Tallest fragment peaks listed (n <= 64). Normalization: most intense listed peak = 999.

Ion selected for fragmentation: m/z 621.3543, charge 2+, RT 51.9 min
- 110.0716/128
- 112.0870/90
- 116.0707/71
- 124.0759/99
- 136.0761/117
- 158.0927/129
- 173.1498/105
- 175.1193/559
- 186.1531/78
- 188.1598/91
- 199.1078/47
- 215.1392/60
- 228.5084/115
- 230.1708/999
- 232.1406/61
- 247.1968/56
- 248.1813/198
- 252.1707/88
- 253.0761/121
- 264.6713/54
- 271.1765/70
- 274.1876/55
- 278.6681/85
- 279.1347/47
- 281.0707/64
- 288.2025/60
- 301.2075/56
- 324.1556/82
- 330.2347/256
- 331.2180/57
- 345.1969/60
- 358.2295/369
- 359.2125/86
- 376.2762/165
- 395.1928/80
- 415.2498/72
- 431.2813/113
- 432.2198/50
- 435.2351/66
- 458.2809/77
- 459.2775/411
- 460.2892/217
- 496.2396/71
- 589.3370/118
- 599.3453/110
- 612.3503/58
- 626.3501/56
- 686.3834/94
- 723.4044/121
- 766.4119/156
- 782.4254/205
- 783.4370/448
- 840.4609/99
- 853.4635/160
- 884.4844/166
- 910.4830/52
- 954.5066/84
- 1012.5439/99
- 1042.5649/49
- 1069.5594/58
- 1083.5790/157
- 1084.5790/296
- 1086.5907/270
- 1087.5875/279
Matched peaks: 112.0870 [imm. R-NH3] | 158.0927 [y1-NH3] | 175.1193 [y1] | 199.1078 [internal-TP] | 215.1392 [internal-TL] | 230.1708 [intact tag] | 271.1765 [y2-NH3] | 288.2025 [y2] | 324.1556 [internal-PPE] | 330.2347 [a1] | 358.2295 [b1] | 395.1928 [internal-PPEA] | 431.2813 [a2] | 459.2775 [b2] | 460.2892 [y4] | 496.2396 [internal-PPEAT] | 589.3370 [y5] | 612.3503 [prec-H2O^2+] | 686.3834 [y6] | 766.4119 [y7-NH3] | 782.4254 [b5] | 783.4370 [y7] | 853.4635 [b6] | 884.4844 [y8] | 954.5066 [b7]
Best candidate: [+229.1629]-QTPPEATLR
Conf.: 0.99
Modified residues: a TMT 6/10/11-plex tag on the N-terminus
Chemical formula: C51[13C]4H93N14[15N]O17
Theoretical neutral mass: 1240.6978 Da

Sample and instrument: Source species: Saccharomyces cerevisiae. Experimental condition: strain: BY4743 (diploid); material: isolated nuclei. The proteins were cleaved with trypsin. Analysis was carried out on Q Exactive.